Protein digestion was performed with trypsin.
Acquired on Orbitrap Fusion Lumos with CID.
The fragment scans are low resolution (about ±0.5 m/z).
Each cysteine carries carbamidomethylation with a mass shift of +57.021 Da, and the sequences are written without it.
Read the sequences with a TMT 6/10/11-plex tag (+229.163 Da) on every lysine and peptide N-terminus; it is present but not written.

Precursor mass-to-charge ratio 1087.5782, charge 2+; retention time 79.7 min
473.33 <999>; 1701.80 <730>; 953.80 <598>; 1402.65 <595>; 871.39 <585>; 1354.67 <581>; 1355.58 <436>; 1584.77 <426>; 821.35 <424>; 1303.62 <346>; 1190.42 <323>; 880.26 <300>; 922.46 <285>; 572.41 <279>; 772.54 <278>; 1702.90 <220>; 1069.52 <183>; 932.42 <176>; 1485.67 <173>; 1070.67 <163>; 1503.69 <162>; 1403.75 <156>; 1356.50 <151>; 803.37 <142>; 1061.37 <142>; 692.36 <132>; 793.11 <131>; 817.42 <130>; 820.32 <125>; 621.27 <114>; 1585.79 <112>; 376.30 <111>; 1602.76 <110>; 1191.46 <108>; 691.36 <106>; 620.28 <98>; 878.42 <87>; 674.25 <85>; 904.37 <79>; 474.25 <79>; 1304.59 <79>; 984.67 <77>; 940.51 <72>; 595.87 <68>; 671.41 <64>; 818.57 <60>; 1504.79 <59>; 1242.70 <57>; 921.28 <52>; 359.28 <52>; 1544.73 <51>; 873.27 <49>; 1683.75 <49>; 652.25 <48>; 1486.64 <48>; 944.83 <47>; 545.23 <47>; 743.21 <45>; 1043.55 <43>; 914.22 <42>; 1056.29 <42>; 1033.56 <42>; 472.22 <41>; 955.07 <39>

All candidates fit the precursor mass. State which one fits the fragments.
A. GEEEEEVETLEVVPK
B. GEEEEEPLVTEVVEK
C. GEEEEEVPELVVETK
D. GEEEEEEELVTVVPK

D: GEEEEEEELVTVVPK. The number of matched b and y ions is 14 for A, 8 for B, 9 for C and 21 for D.

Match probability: 0.99
Marked peaks: 359.28 -> y1-NH3, 376.30 -> y1, 473.33 -> y2, 474.25 -> y2 isotope, 545.23 -> b3, 572.41 -> y3, 671.41 -> y4, 674.25 -> b4, 772.54 -> y5, 803.37 -> b5, 871.39 -> y6, 880.26 -> y13^2+, 904.37 -> a6, 932.42 -> b6, 984.67 -> y7, 1043.55 -> b7-H2O, 1061.37 -> b7, 1190.42 -> b8, 1191.46 -> b8 isotope, 1242.70 -> y9, 1303.62 -> b9, 1304.59 -> b9 isotope, 1402.65 -> b10, 1403.75 -> b10 isotope, 1485.67 -> b11-H2O, 1486.64 -> b11-H2O isotope, 1503.69 -> b11, 1504.79 -> b11 isotope, 1584.77 -> b12-H2O, 1585.79 -> b12-H2O isotope, 1602.76 -> b12, 1683.75 -> b13-H2O, 1701.80 -> b13, 1702.90 -> b13 isotope